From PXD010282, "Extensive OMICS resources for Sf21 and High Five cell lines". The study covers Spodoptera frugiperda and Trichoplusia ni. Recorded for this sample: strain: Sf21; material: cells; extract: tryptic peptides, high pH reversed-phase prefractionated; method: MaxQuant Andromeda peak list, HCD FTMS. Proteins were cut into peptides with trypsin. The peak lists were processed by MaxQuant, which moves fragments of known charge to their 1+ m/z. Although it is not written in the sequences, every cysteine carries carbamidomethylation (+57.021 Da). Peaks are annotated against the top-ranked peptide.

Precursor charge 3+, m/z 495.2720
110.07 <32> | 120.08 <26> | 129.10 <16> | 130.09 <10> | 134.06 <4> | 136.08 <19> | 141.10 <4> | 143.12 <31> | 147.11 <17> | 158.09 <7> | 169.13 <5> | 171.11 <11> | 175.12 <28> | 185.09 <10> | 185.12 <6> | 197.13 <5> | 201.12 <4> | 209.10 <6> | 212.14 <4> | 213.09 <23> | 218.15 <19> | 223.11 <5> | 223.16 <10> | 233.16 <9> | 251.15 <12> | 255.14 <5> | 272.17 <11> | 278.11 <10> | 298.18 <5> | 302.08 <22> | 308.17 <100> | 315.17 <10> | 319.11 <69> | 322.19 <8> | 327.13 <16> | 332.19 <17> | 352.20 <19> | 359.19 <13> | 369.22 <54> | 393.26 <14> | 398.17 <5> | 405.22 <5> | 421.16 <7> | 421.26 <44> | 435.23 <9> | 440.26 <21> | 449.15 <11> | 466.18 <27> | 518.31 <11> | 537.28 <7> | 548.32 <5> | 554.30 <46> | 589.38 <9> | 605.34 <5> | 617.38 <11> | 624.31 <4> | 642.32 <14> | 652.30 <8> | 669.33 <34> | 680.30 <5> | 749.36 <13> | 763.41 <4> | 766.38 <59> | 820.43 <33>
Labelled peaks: {"175.12": "y1 +R", "272.17": "y2 +P", "369.22": "y3 +P", "185.12": "y3 2+", "440.26": "y4 +A", "554.30": "y5 +N", "669.33": "y6 +D", "766.38": "y7 +P", "171.11": "b2 +VA", "308.17": "b3 +H", "421.26": "b4 +I", "518.31": "b5 +P", "617.38": "b6 +V", "158.09": "y1-NH3", "255.14": "y2-NH3", "352.20": "y3-NH3", "537.28": "y5-NH3", "652.30": "y6-NH3", "749.36": "y7-NH3", "143.12": "a2", "393.26": "a4", "589.38": "a6", "169.13": "PV-CO internal", "185.09": "PD-CO internal", "197.13": "PV internal", "201.12": "VT internal", "209.10": "AH internal", "213.09": "PD internal", "223.16": "HI-CO internal", "251.15": "HI internal", "298.18": "PVT internal", "322.19": "AHI internal", "327.13": "PDN internal", "398.17": "PDNA internal", "110.07": "H immonium"}
Leading candidate: VAHIPVTPDNAPPR (99%)
PTMs: none | Chemical formula: C66H106N20O19 | Calculated monoisotopic mass: 1482.7943 Da | Error: -0.1 ppm | Matched intensity: 63% | Bond coverage: 12 of 13 | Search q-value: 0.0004